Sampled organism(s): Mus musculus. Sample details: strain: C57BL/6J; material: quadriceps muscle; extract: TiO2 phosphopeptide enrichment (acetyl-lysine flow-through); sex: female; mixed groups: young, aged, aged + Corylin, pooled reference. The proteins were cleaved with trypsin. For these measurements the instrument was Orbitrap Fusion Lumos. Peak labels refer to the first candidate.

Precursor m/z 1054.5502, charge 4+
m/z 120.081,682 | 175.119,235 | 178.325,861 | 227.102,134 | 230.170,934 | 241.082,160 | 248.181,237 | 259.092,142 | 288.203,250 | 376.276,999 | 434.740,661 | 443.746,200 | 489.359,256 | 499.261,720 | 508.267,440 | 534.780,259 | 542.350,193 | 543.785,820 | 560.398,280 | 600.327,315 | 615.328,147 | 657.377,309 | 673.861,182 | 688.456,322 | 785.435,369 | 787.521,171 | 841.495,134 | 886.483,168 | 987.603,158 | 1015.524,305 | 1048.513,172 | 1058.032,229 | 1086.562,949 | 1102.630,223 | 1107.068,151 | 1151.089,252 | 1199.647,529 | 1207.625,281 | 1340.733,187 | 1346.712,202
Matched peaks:
120.08,imm F
230.17,intact tag
376.28,y1+
489.36,y2+
542.35,b4+
560.40,y3+
657.38,b5+
688.46,y4+
785.44,b6+
787.52,y5+
886.48,b7+
987.60,y7+
1015.52,b8+
1058.03,y18++
1086.56,b9+
1102.63,y8+
1199.65,b10+
1207.63,y21++
1340.73,y10+
1346.71,b11+
Best hit: (tmt)-GLAADQTEALFVGDAILSVN(deam)GEDLSSATHDEAVQALK(tmt) (60%) / (tmt)-GLAADQTEALFVGDAILSVNGEDLSSATHDEAVQALK(tmt) isolated at M+1 (25%)
The extra dalton could be deamidation or an isotope peak.
Protein match: Alpha-1-syntrophin (Snta1, Q61234)
Location: 114-150